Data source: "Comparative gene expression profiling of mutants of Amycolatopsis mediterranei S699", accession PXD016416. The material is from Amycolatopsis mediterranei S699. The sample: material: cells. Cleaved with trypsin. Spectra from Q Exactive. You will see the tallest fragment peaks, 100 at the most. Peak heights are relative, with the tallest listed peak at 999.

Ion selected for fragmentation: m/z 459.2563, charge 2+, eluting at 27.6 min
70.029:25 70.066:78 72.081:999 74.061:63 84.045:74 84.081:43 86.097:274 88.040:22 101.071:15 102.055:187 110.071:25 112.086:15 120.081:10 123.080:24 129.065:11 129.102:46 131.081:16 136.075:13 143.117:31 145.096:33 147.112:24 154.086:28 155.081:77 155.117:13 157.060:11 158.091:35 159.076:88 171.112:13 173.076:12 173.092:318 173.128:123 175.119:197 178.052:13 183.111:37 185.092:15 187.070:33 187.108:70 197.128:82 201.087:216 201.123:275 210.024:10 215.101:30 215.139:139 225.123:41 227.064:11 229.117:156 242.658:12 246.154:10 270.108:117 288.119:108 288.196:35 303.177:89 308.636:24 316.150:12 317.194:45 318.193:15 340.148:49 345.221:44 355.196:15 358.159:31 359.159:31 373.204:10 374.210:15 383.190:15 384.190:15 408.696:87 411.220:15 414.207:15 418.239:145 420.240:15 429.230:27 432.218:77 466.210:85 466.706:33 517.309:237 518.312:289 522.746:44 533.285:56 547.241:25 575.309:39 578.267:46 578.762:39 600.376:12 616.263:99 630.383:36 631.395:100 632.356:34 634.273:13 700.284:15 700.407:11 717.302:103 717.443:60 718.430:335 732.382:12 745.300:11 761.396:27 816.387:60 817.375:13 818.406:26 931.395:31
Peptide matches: {"AESIVTAAR": 0.99}
Mass error: +0.3 ppm
Share of listed intensity explained: 44%
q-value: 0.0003
Organism: Amycolatopsis mediterranei
Stretches of unproven order: A1-E2
Fragment matches: y1 175.119 | y2 246.154 | y3 317.194 | y4 418.239 | y5 517.309 | y6 630.383 | b2 201.087 | b3 288.119 | y1-NH3 158.091 | y7-NH3 700.407 | b3-H2O 270.108 | b4-H2O 383.190 | a2 173.092 | V immonium 72.081 | T immonium 74.061 | E-H2O immonium 84.045 | L/I immonium 86.097 | E immonium 102.055 | R-NH3 immonium 112.086